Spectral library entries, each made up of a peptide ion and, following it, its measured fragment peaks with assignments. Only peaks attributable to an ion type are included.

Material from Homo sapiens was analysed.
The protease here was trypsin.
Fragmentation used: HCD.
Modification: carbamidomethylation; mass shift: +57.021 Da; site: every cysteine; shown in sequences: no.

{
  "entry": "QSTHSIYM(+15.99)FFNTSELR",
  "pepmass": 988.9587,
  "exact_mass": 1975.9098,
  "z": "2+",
  "peaks": [[1524.690, 23, "y12 isotope"], [1523.698, 19, "y12"], [1436.687, 12, "y11"], [1372.692, 49, "y11-CH4SO"], [1323.596, 32, "y10"], [1259.602, 100, "y10-CH4SO"], [1160.544, 25, "y9"], [1096.539, 52, "y9-CH4SO"], [1013.508, 58, "y8"], [980.445, 46, "prec-NH3(2+)"], [979.951, 23, "prec-H2O(2+)"], [956.964, 11, "prec-CH4SO(2+)"], [866.432, 51, "y7"], [800.362, 12, "b7-NH3"], [719.361, 45, "y6"], [637.294, 28, "b6-NH3"], [636.307, 24, "b6-H2O"], [605.321, 11, "y5"], [541.233, 27, "b5"], [524.210, 56, "b5-NH3"], [523.224, 25, "b5-H2O"], [504.274, 10, "y4"], [454.205, 10, "b4"], [437.176, 44, "b4-NH3"], [436.194, 23, "b4-H2O"], [299.136, 12, "b3-H2O"], [288.202, 56, "y2"], [239.113, 30, "int. TH"], [225.098, 31, "int. HS"], [216.098, 11, "b2"], [198.087, 11, "b2-H2O"], [175.119, 50, "y1"], [110.071, 92, "immonium H"]]
}
Conf.: 99%

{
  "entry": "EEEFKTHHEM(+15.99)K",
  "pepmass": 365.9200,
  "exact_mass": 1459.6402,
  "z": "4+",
  "peaks": [[560.249, 11, "y4"], [510.732, 3, "b8-H2O(2+)"], [464.231, 4, "y7(2+) isotope"], [463.729, 4, "y7(2+)"], [399.683, 12, "y6(2+)"], [367.683, 12, "y6-CH4SO(2+)"], [358.509, 5, "y8(3+)"], [294.148, 5, "y2"], [280.629, 18, "y4(2+)"], [248.630, 13, "y4-CH4SO(2+)"], [241.082, 23, "b2-H2O"], [230.149, 8, "y2-CH4SO"], [147.113, 20, "y1"], [130.087, 19, "y1-NH3"], [129.102, 100, "y1-H2O"], [120.081, 80, "immonium F"], [110.072, 85, "immonium H"], [102.055, 45, "a1"]]
}
Conf.: 99%

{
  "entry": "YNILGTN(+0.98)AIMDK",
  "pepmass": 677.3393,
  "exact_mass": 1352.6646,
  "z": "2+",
  "peaks": [[963.482, 24, "y9"], [850.397, 33, "y8"], [832.389, 6, "y8-H2O"], [793.374, 7, "y7"], [692.329, 9, "y6"], [577.301, 15, "y5"], [506.265, 7, "y4"], [393.180, 16, "y3"], [391.198, 19, "b3"], [300.156, 3, "int. N(+0.98)AI"], [278.113, 100, "b2"], [262.139, 11, "y2"], [261.086, 14, "b2-NH3"], [250.118, 7, "a2"], [228.134, 4, "int. NI"], [227.175, 6, "int. IL"], [200.139, 10, "int. NI-CO"], [199.181, 14, "int. IL-CO"], [185.128, 11, "int. AI"], [171.112, 3, "int. LG"], [159.076, 6, "int. GT"], [157.133, 6, "int. AI-CO"], [147.113, 16, "y1"], [143.118, 6, "int. LG-CO"], [136.076, 68, "immonium Y"], [130.086, 10, "y1-NH3"], [129.102, 20, "y1-H2O"]]
}
Conf.: 99%

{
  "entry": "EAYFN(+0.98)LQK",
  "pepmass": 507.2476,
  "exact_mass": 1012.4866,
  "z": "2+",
  "peaks": [[884.451, 5, "y7"], [813.414, 30, "y6"], [650.351, 66, "y5"], [633.326, 7, "y5-NH3"], [608.234, 4, "b5-H2O"], [539.251, 2, "int. YFN(+0.98)L"], [503.282, 48, "y4"], [493.209, 3, "b4-H2O"], [486.254, 7, "y4-NH3"], [485.269, 5, "y4-H2O"], [426.164, 12, "int. YFN(+0.98)"], [407.210, 5, "y6(2+)"], [398.699, 2, "y6-NH3(2+)"], [388.254, 18, "y3"], [376.186, 4, "int. FN(+0.98)L"], [346.139, 9, "b3-H2O"], [325.679, 2, "y5(2+)"], [311.137, 6, "int. YF"], [283.143, 16, "int. YF-CO"], [275.171, 12, "y2"], [263.100, 3, "int. FN(+0.98)"], [258.144, 18, "y2-NH3"], [257.160, 8, "y2-H2O"], [242.150, 6, "int. LQ"], [235.107, 2, "int. AY"], [229.118, 3, "int. N(+0.98)L"], [207.112, 3, "int. AY-CO"], [201.123, 3, "int. N(+0.98)L-CO"], [201.086, 10, "b2"], [183.076, 13, "b2-H2O"], [173.092, 21, "a2"], [147.113, 15, "y1"], [136.075, 100, "immonium Y"], [130.086, 9, "y1-NH3"], [129.102, 11, "y1-H2O"], [120.081, 38, "immonium F"]]
}
Conf.: 99%

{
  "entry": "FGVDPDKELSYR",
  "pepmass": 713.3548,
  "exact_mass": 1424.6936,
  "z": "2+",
  "peaks": [[1122.537, 19, "y9"], [1007.516, 100, "y8"], [910.467, 18, "y7"], [888.408, 4, "b8"], [795.437, 32, "y6"], [704.351, 3, "prec-H2O(2+)"], [667.339, 26, "y5"], [639.821, 28, "y11(2+)"], [611.306, 11, "y10(2+)"], [561.778, 28, "y9(2+)"], [552.770, 4, "y9-H2O(2+)"], [538.301, 19, "y4"], [504.262, 82, "y8(2+)"], [495.252, 4, "y8-H2O(2+)"], [425.217, 13, "y3"], [419.193, 36, "b4"], [398.225, 3, "y6(2+)"], [341.182, 8, "int. PDK"], [338.180, 5, "y2"], [304.166, 16, "b3"], [272.124, 13, "int. GVD"], [243.133, 4, "int. EL"], [215.139, 11, "int. EL-CO"], [213.087, 4, "int. DP"], [205.097, 48, "b2"], [201.123, 13, "int. LS"], [185.092, 5, "int. DP-CO"], [177.103, 8, "a2"], [175.119, 26, "y1"], [173.129, 12, "int. LS-CO"], [158.093, 4, "y1-NH3"], [157.097, 10, "int. GV"], [136.076, 46, "immonium Y"], [129.102, 48, "int. GV-CO"], [120.081, 81, "immonium F"], [102.055, 15, "immonium E"]]
}
Conf.: 99%